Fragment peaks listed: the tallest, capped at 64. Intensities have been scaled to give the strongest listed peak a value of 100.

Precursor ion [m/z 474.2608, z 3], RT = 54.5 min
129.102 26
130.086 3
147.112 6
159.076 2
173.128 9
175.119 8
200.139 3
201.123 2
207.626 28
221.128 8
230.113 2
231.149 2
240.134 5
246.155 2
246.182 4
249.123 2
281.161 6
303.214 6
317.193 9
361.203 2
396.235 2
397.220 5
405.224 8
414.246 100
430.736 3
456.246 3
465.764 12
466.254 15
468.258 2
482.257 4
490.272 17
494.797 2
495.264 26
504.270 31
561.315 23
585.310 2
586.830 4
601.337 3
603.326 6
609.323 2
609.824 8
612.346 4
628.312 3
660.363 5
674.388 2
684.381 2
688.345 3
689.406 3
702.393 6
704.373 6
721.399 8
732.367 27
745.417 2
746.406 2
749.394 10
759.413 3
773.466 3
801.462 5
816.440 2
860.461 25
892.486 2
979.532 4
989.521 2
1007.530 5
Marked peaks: y1 at 175.119, y4++ at 207.626, a2 at 221.128, int PAA at 240.134, y2 at 246.155, b2 at 249.123, y5++ at 281.161, y3 at 317.193, y4-H2O at 396.235, y4-NH3 at 397.220, b3 at 405.224, y4 at 414.246, b7++ at 430.736, int PTEK at 456.246, precursor-H2O+++ at 468.258, b8-H2O++ at 495.264, b8++ at 504.270, y5 at 561.315, b5-H2O at 585.310, y10++ at 586.830, b5 at 603.326, y11++ at 660.363, y6 at 689.406, a6 at 704.373, b6 at 732.367, b7 at 860.461, a8 at 979.532, b8-H2O at 989.521, b8 at 1007.530
Top hit: TFRPTEKFPAAR
Reliability: 0.99
Molecular formula: C65H101N19O17; Theoretical neutral mass: 1419.7623 Da; Explained intensity: 66%; Bonds covered: 10 of 11; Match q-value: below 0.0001; Neutral mass: 1419.761 Da; Residues whose order the peaks leave open: P4-T5

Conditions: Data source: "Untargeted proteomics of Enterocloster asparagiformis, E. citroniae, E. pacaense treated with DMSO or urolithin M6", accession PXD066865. Sample details: material: cell lysate; treatment: vehicle (DMSO); time: 4 h. The protein sample was treated with trypsin for digestion. The peptides were measured on Orbitrap Fusion.